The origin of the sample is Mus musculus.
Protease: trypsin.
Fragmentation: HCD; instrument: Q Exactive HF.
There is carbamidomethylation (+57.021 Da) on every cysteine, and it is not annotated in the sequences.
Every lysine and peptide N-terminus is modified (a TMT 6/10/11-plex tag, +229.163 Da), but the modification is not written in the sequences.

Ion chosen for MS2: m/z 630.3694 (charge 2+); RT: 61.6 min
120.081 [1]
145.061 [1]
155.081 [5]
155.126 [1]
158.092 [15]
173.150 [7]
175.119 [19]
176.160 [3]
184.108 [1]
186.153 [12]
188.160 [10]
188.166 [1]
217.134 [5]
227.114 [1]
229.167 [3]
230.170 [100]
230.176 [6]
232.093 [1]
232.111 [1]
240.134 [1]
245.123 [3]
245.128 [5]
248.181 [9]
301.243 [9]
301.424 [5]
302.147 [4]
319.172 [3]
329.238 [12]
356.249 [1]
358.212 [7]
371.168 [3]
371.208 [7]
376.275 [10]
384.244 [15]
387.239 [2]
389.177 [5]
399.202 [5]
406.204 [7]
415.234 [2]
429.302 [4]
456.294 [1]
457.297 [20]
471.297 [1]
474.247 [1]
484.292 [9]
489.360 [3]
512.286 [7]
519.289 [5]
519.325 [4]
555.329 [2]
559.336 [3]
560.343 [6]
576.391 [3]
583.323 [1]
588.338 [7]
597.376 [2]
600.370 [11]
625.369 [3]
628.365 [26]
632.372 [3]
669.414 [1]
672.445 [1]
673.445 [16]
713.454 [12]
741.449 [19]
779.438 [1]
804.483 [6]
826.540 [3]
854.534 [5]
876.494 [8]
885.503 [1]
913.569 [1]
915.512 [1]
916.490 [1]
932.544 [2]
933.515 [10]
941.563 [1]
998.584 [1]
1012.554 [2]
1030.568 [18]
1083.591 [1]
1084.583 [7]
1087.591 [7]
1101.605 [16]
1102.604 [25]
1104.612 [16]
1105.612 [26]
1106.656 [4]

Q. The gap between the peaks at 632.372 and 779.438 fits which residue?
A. It works out to 147.066, which fits phenylalanine (F) (residue mass 147.068).

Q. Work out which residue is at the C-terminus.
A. Arginine, i.e. R.

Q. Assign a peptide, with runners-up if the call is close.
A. PGPFLLSGSR
Estimated confidence: 99%

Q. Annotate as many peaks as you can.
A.
m/z 230.170: tag ion
m/z 628.365: b4
m/z 175.119: y1
m/z 741.449: b5
m/z 158.092: y1-17
m/z 384.244: b2
m/z 713.454: a5
m/z 600.370: a4
m/z 933.515: y9
m/z 876.494: y8
m/z 406.204: y4
m/z 358.212: PFL internal
m/z 389.177: y4-17
m/z 854.534: b6
m/z 519.289: y5
m/z 302.147: y3-17
m/z 826.540: a6
m/z 632.372: y6
m/z 319.172: y3
m/z 245.123: y2-17
m/z 415.234: GPFL internal
m/z 916.490: y9-17
m/z 941.563: b7
m/z 913.569: a7
m/z 356.249: a2
m/z 120.081: immonium F
m/z 779.438: y7
m/z 232.093: SGS internal
m/z 998.584: b8
m/z 915.512: y9-18
m/z 471.297: PFLL internal